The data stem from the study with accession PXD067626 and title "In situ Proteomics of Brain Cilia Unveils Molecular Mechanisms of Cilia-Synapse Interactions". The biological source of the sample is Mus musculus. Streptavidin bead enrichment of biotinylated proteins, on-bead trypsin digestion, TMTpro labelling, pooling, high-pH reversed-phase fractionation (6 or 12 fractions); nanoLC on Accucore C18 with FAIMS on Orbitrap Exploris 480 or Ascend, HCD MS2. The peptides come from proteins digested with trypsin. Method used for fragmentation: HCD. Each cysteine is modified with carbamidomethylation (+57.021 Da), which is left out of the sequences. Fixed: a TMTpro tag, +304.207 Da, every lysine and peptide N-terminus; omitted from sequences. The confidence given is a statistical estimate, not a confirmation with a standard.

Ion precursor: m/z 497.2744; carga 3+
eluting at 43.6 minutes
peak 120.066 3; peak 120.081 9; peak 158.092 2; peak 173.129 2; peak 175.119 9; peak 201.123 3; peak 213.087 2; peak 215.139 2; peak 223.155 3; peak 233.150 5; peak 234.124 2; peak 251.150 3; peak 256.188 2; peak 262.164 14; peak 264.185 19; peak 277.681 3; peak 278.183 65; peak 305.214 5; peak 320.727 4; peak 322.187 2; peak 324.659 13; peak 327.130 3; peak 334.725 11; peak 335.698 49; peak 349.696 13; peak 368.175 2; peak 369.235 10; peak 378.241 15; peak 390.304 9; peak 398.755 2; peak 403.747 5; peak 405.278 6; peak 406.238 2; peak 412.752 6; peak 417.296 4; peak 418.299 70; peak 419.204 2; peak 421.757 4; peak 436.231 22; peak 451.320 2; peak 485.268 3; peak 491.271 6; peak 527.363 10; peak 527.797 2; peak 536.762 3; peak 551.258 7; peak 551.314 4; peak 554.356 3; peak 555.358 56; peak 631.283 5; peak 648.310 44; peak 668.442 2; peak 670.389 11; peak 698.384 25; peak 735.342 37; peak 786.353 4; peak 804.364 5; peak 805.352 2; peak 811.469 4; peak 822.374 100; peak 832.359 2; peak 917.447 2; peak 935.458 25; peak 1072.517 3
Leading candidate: LHLSSPDNFR (prob. 0.99)
Formula: C60[13C]7H105N17[15N]2O19
Source protein: Unconventional myosin-VI (Myo6, Q64331)
Neutral mass: 1488.801 Da
Order not shown by the fragments: none
Fragment matches:
  175.119 y(1)
  322.187 y(2)
  436.231 y(3)
  551.258 y(4)
  648.310 y(5)
  324.659 y(5)^2
  735.342 y(6)
  368.175 y(6)^2
  822.374 y(7)
  935.458 y(8)
  1072.517 y(9)
  536.762 y(9)^2
  418.299 b(1)
  555.358 b(2)
  278.183 b(2)^2
  668.442 b(3)
  334.725 b(3)^2
  378.241 b(4)^2
  421.757 b(5)^2
  527.797 b(7)^2
  158.092 y(1)-NH3
  419.204 y(3)-NH3
  631.283 y(5)-NH3
  804.364 y(7)-H2O
  805.352 y(7)-NH3
  917.447 y(8)-H2O
  369.235 b(4)-H2O^2
  412.752 b(5)-H2O^2
  390.304 a(1)
  527.363 a(2)
  491.271 precursor-H2O^3
  173.129 LS-CO internal
  201.123 LS internal
  213.087 PD internal
  223.155 HL-CO internal
  251.150 HL internal
  327.130 PDN internal
  120.081 immonium F
  305.214 whole tag